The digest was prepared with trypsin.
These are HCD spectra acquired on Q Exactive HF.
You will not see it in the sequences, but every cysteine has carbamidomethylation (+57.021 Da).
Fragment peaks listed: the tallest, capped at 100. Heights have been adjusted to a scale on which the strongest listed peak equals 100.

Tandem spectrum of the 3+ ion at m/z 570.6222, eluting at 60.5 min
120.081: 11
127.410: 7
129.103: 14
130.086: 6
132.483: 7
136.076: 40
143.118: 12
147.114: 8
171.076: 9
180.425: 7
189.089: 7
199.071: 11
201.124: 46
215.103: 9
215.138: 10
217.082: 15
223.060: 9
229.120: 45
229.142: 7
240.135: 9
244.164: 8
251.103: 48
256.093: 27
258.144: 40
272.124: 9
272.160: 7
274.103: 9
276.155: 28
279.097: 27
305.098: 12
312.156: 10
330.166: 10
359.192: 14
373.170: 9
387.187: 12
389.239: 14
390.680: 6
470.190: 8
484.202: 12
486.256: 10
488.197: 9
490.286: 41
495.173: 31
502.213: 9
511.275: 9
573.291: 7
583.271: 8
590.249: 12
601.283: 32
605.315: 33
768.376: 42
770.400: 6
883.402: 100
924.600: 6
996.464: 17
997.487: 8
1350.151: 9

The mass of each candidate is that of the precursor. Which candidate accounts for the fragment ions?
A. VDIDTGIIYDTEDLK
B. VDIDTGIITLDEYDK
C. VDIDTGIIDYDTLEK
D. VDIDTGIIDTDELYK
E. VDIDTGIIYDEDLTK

VDIDTGIIDYDTLEK, labeled C.

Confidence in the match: very strong
Identified fragments:
ion	m/z
y1-18	129.10
y1-17	130.09
Y immonium	136.08
y1	147.11
internal DT-18	199.07
b2	215.10
internal TL	215.14
internal DT	217.08
internal DY-28	251.10
internal DTG-18	256.09
y2-18	258.14
internal TGI	272.16
internal DTG	274.10
y2	276.16
internal DY	279.10
internal IDT-18	312.16
internal IDT	330.17
internal IDTG	387.19
y3	389.24
y4	490.29
internal DYDT	495.17
a6	573.29
b6-18	583.27
b6	601.28
y5	605.32
y6	768.38
y7	883.40